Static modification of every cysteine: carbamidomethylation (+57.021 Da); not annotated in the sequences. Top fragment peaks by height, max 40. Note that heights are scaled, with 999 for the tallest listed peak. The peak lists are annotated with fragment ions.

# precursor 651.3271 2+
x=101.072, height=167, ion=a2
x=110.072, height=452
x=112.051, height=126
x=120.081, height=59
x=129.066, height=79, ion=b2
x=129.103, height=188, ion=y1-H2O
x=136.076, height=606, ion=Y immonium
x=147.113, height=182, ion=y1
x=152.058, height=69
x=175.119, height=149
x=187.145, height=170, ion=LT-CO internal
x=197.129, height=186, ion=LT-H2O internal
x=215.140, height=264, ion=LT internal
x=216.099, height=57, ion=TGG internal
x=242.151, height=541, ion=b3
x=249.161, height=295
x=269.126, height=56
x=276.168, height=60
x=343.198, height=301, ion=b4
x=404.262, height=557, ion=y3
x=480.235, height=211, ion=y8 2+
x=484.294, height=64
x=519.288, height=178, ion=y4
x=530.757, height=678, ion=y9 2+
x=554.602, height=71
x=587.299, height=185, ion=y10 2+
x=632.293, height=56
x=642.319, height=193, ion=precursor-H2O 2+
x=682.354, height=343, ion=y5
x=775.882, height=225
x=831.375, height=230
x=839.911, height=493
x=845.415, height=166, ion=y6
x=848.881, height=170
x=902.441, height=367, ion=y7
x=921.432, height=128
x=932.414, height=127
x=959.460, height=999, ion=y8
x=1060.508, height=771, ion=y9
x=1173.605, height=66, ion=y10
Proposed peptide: GALTGGYYDTRK 0.99
Modified residues: none
Chemical formula: C57H88N16O19
Calculated mass: 1300.6412 Da
Intensity explained: 72%
Source protein: Structural maintenance of chromosomes protein 3 (SMC3, Q9UQE7)
Position in protein: 662-673
Neutral mass: 1300.640 Da
Order not shown by the fragments: G1-A2, T10-R11

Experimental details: The biological source of the sample is Homo sapiens. The sample: material: cells; extract: HLA class I bound peptides (immunoprecipitation); fraction: SCX fraction 3. Fragmented by HCD.